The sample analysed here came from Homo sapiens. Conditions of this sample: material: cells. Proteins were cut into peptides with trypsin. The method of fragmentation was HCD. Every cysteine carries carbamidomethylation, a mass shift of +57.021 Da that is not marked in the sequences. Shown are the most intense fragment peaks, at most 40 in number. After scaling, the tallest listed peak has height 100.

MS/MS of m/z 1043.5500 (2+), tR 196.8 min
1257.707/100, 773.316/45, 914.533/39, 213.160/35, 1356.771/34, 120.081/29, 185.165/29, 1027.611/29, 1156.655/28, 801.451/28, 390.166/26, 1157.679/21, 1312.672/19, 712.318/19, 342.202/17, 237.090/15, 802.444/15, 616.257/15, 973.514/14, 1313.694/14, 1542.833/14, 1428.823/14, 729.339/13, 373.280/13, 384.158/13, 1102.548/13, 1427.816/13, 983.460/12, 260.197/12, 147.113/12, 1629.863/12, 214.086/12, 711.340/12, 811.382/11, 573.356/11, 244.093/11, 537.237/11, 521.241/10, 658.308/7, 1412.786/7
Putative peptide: IVENSDAVTEILNNAELLK at M+1, very likely
Chemical formula: C90H153N23O33 | Monoisotopic mass: 2084.1001 Da | Explained intensity: 64% | Protein's organism: Homo sapiens | Measured neutral mass: 2085.085 Da (M+1 peak) | Order not shown by the fragments: I1-V2, A15-E16
Fragment ions: [(147.113, "y(1)+"), (185.165, "a(2)+"), (213.160, "b(2)+"), (244.093, "internal EN"), (260.197, "y(2)+"), (342.202, "b(3)+"), (373.280, "y(3)+"), (573.356, "y(5)+"), (658.308, "b(6)+"), (711.340, "b(7)-H2O+"), (712.318, "b(7)-NH3+"), (729.339, "b(7)+"), (801.451, "y(7)+"), (811.382, "b(8)-NH3+"), (914.533, "y(8)+"), (1027.611, "y(9)+"), (1156.655, "y(10)+"), (1257.707, "y(11)+"), (1356.771, "y(12)+"), (1427.816, "y(13)+"), (1428.823, "y(13)+ 13C"), (1542.833, "y(14)+"), (1629.863, "y(15)+")]